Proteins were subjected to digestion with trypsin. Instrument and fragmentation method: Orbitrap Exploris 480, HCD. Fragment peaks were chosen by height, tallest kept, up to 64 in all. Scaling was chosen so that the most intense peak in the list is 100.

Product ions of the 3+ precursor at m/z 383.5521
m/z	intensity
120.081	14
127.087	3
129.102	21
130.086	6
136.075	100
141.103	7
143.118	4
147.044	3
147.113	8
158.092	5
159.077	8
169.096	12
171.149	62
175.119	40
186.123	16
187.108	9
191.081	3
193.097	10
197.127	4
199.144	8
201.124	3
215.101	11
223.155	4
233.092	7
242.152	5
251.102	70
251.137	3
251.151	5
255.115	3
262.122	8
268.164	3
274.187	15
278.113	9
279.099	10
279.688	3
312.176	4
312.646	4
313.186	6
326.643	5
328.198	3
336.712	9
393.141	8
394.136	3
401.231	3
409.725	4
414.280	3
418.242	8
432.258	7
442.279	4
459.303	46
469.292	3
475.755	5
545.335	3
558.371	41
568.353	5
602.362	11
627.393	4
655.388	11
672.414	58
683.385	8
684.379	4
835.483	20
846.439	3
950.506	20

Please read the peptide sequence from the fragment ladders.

Precursor: m/z 383.5521; charge: 3+; neutral mass: 1147.634 Da.

The y ladder begins at 19.018 (water plus a proton) and is read from the C-terminus:
y1 175.119: +156.101 = R
y2 274.187: +99.068 = V
y3 459.303: +185.116 = K(+57.02)
y4 558.371: +99.068 = V
y5 672.414: +114.043 = N
y6 835.483: +163.069 = Y
y7 950.506: +115.023 = D
Gap between the last y ion and the whole peptide (MH+): 198.14 = perhaps V + V

Combined: [198.14 Da]DYNVK(+57.02)VR. These steps give only the mass of each gap.

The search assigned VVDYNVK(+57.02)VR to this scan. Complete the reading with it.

198.14: VV, 198.137 by calculation
The whole peptide comes to 1147.635 Da, against 1147.634 measured.

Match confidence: 90%
Fragment ions: 136.08 immonium Y, 158.09 y1-NH3+, 171.15 a2+, 175.12 y1+, 187.11 int. VD-CO, 199.14 b2+, 215.10 int. VD, 251.10 int. DY-CO, 274.19 y2+, 278.11 int. YN, 279.10 int. DY, 279.69 y4++, 328.20 y5-NH3++, 336.71 y5++, 393.14 int. DYN, 409.73 y6-NH3++, 418.24 y6++, 442.28 y3-NH3+, 459.30 y3+, 475.76 y7++, 558.37 y4+, 655.39 y5-NH3+, 672.41 y5+, 835.48 y6+, 950.51 y7+